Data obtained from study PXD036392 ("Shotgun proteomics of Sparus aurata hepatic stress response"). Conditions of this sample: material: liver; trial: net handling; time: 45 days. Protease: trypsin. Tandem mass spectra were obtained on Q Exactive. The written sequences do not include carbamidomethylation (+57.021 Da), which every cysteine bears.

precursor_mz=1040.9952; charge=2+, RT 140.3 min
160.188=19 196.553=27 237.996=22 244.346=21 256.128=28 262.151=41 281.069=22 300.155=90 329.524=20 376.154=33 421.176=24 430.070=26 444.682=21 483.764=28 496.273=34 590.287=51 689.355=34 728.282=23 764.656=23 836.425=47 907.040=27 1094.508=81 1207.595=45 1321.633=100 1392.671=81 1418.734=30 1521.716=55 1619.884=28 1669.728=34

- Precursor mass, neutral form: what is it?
  Neutral mass = 2 × (m/z − 1.00728) = 2079.976 Da.

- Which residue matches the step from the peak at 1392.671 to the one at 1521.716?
  A difference of 129.045 is observed; it matches glutamate (E), residue mass 129.043.

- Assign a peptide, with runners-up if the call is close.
  LADLM[Oxidation]EANLEEFVQAESR - 99%

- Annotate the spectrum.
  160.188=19[?] 196.553=27[?] 237.996=22[?] 244.346=21[?] 256.128=28[?] 262.151=41[y2+] 281.069=22[?] 300.155=90[b3+] 329.524=20[?] 376.154=33[internal-DLM[Oxidation]] 421.176=24[?] 430.070=26[?] 444.682=21[?] 483.764=28[?] 496.273=34[b5-CH4SO+] 590.287=51[y5+] 689.355=34[y6+] 728.282=23[?] 764.656=23[?] 836.425=47[y7+] 907.040=27[?] 1094.508=81[y9+] 1207.595=45[y10+] 1321.633=100[y11+] 1392.671=81[y12+] 1418.734=30[?] 1521.716=55[y13+] 1619.884=28[?] 1669.728=34[?]

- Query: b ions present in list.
  b3.

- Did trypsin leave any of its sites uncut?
  No, none.

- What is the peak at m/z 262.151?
  Peak m/z 262.151 -> y2+: the last 2 residues (SR), charge 1+.

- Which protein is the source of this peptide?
  2-aminomuconic semialdehyde dehydrogenase (ALDH8A1, A0A671W9X5), residues 77 to 94.